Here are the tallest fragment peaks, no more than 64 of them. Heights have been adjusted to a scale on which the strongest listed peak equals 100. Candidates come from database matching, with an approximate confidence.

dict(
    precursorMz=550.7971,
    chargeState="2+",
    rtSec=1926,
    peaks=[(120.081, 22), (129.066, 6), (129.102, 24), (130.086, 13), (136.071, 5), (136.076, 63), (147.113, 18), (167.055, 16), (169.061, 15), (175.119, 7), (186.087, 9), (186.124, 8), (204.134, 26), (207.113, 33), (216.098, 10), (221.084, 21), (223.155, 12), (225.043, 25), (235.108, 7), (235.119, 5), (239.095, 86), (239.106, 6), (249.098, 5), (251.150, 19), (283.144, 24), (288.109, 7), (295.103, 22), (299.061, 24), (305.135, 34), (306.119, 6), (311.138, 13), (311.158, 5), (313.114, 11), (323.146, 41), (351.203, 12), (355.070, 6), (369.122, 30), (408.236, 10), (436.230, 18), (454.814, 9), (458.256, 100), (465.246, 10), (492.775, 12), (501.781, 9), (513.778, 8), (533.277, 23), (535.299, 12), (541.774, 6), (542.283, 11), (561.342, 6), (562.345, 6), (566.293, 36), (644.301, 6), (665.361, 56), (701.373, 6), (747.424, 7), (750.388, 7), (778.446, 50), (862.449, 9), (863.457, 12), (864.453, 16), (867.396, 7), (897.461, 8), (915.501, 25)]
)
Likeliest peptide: GQHLVTNFGK
Estimated confidence: very strong
PTMs: none | Calculated monoisotopic mass: 1099.5774 Da | Mass error: +2.0 ppm | Share of listed intensity explained: 52% | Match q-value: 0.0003 | Precursor neutral mass: 1099.580 Da | Order taken from the database: G1-Q2
Marked peaks: 120.08 imm(F), 129.10 y1-H2O, 130.09 y1-NH3, 147.11 y1, 169.06 b2-NH3, 186.09 b2, 186.12 y2-H2O, 204.13 y2, 216.10 internal TN, 223.16 internal HL-CO, 251.15 internal HL, 305.14 b3-H2O, 306.12 b3-NH3, 323.15 b3, 351.20 y3, 408.24 a4, 436.23 b4, 458.26 y8^2, 465.25 y4, 535.30 b5, 542.28 precursor-NH3^2, 566.29 y5, 665.36 y6, 750.39 b7, 778.45 y7, 897.46 b8, 915.50 y8

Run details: Digestion protease: trypsin. Instrument: Q Exactive HF.